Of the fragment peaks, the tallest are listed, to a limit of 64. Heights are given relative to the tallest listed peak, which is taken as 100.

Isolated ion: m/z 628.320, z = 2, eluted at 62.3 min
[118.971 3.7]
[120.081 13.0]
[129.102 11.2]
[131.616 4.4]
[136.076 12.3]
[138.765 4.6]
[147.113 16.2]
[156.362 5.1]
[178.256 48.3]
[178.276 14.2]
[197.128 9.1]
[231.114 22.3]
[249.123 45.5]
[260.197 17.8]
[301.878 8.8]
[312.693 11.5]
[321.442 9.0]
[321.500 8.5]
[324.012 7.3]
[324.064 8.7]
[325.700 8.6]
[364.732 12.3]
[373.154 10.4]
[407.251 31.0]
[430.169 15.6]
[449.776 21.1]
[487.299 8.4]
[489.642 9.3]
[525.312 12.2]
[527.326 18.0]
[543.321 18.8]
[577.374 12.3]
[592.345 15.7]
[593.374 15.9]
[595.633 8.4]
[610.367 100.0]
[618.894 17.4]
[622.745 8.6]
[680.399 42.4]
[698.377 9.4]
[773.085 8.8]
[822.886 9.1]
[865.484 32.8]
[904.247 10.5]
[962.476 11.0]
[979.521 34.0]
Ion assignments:
m/z 249.123: a2
m/z 680.399: y6
m/z 979.521: y9
m/z 865.484: y8
m/z 260.197: y2
m/z 147.113: y1
m/z 593.374: y5
m/z 430.169: b4-H2O
m/z 120.081: imm. F
m/z 136.076: imm. Y
m/z 129.102: y1-H2O
m/z 373.154: b3-H2O
Best match: EFNGQSGYLLK
Posterior probability: 99%
Calculated mass: 1254.6245 Da
Backbone bonds with an ion: 6 of 10
Organism: Homo sapiens
Precursor neutral mass: 1254.625 Da

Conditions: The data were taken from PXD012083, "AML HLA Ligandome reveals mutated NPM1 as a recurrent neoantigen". Sample origin: Homo sapiens. Experimental condition: clinical group: acute myeloid leukemia; extract: HLA-bound peptides (immunoprecipitation). The peptides were analyzed without enzymatic digestion. Peptide fragmentation: HCD.